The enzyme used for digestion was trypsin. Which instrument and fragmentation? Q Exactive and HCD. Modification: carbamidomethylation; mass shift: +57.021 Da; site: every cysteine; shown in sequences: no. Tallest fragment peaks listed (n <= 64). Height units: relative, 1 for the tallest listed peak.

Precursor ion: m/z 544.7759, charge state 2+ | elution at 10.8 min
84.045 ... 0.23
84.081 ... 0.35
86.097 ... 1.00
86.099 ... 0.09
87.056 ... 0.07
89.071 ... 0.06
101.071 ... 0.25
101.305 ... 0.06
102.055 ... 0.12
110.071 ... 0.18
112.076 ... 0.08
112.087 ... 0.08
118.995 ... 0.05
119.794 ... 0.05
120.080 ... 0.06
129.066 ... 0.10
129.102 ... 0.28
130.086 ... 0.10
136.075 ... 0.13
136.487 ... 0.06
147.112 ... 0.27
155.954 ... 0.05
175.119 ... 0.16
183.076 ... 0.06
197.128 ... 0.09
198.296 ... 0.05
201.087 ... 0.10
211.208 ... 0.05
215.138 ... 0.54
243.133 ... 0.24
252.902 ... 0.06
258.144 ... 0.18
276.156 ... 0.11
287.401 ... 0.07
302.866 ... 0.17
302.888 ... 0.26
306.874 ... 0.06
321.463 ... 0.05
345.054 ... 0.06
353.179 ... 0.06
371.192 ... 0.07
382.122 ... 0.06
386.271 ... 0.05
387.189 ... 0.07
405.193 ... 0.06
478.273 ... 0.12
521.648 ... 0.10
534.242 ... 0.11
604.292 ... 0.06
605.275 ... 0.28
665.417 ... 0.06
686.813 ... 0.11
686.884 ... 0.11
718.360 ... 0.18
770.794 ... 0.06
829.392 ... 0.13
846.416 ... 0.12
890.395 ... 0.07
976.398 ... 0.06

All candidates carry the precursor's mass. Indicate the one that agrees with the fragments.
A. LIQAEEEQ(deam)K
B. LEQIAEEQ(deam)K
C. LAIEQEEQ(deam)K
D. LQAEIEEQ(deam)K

B, LEQIAEEQ(deam)K.

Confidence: very strong, 99%
Peaks accounted for: 86.097 = imm. L/I, 215.138 = a2, 84.081 = imm. K-NH3, 129.102 = y1-H2O, 605.275 = y5, 147.112 = y1, 101.071 = imm. Q, 243.133 = b2, 84.045 = imm. E-H2O, 258.144 = y2-H2O, 718.360 = y6, 829.392 = y7-NH3, 846.416 = y7, 102.055 = imm. E, 534.242 = y4, 276.156 = y2, 201.087 = internal AE, 130.086 = y1-NH3, 387.189 = y3-H2O, 371.192 = b3, 353.179 = b3-H2O, 405.193 = y3, 183.076 = internal AE-H2O